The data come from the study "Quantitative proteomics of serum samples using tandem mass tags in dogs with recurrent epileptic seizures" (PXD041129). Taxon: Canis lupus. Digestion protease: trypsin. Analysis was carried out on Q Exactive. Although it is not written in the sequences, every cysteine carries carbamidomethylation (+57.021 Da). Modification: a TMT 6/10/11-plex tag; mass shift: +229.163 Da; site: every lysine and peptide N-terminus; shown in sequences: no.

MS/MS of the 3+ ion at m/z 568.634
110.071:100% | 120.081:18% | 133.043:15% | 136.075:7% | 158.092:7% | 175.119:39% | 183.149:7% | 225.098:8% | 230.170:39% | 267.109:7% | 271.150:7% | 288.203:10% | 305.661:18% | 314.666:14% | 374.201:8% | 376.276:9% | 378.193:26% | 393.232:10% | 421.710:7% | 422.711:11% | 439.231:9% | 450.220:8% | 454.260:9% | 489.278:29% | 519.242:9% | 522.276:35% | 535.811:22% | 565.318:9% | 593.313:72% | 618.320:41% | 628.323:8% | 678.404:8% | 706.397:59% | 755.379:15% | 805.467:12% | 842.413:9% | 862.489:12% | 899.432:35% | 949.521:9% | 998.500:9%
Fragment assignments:
* 110.071 = H immonium
* 593.313 = b_3
* 706.397 = b_4
* 618.320 = y_5
* 230.170 = intact tag
* 175.119 = y_1
* 522.276 = b_2
* 899.432 = y_8
* 489.278 = y_4
* 378.193 = y_6^2
* 755.379 = y_6
* 862.489 = b_6
* 805.467 = b_5
* 393.232 = b_1
* 288.203 = y_2
* 949.521 = b_7
* 565.318 = a_3
* 998.500 = y_9
* 842.413 = y_7
* 678.404 = a_4
* 225.098 = internal SH
* 450.220 = y_8^2
* 158.092 = y_1-NH3
* 267.109 = internal HE
* 136.075 = Y immonium
* 421.710 = y_7^2
Candidates, best first:
- YEALVGSHESNIR [high]
Explained intensity: 79%; Bonds covered: 11 of 12; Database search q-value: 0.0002; Observed mass: 1702.880 Da; Order not fixed by the main ion series: S10-N11